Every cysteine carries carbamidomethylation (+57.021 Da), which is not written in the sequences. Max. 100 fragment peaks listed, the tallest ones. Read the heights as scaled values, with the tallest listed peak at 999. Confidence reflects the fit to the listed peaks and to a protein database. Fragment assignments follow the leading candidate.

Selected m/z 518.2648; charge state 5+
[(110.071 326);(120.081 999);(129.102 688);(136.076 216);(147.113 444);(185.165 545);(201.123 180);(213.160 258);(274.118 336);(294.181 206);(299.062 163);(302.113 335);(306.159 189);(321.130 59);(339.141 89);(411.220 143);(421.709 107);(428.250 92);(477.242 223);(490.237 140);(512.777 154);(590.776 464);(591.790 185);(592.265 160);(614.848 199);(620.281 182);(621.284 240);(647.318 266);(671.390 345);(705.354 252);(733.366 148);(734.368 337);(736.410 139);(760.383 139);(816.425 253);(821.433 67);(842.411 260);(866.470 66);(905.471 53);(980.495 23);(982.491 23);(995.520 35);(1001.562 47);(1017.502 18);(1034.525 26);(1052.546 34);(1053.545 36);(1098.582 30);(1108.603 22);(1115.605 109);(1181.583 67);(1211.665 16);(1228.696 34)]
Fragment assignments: 477.242 [y4]; 592.265 [y5]; 705.354 [y6]; 842.411 [y7]; 421.709 [y7^2]; 490.237 [y8^2]; 590.776 [y10^2]; 647.318 [y11^2]; 428.250 [b4]; 905.471 [b8]; 1052.546 [b9]; 1181.583 [b10]; 733.366 [b19^3]; 411.220 [b4-NH3]; 1034.525 [b9-H2O]; 321.130 [int. SNH-H2O]; 339.141 [int. SNH]; 110.071 [immonium H]; 120.081 [immonium F]; 1053.545 [b9+i]
Best hit: GEKIKSDFFELLSNHHLDSQSR [99%]
Monoisotopic mass: 2586.2827 Da; Precursor mass error: +1.9 ppm; Intensity explained: 39%; From protein: Transcription elongation regulator 1 (TCERG1, O14776); Organism: Homo sapiens; Precursor neutral mass: 2586.288 Da; Order not fixed by the main ion series: G1-I4, K5-F8, S13-N14, Q20-R22

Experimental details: The biological material was derived from Homo sapiens. The digest was prepared with trypsin. Peptides were fragmented with HCD.